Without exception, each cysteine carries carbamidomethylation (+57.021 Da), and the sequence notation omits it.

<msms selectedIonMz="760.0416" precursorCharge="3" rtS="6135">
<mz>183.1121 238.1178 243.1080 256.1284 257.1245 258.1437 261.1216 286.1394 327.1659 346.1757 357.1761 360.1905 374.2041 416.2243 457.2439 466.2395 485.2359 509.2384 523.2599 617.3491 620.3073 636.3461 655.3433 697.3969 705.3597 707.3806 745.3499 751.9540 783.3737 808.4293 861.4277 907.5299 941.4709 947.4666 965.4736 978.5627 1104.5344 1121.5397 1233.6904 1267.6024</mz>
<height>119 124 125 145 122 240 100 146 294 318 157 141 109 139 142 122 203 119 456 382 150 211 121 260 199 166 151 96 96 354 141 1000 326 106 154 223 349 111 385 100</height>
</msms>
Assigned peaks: 243.1080: b3 | 466.2395: y4 | 523.2599: y5 | 636.3461: y6 | 707.3806: y7 | 808.4293: y8
Top candidate: GNAVANNQDELSSAVTALGGFSR (probable, 90%)
Mods: none | Monoisotopic mass: 2277.0986 Da | Intensity explained: 17% | Cleavages seen: 6 of 22 | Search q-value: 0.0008 | Neutral mass: 2277.103 Da

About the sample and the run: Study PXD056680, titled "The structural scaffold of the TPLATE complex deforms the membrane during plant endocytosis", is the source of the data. The sample comes from Arabidopsis thaliana. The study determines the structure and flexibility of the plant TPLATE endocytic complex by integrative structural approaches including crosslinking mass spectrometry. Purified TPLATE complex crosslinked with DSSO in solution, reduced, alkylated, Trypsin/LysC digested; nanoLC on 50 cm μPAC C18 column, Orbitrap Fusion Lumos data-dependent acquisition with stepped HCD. The digest was prepared with trypsin.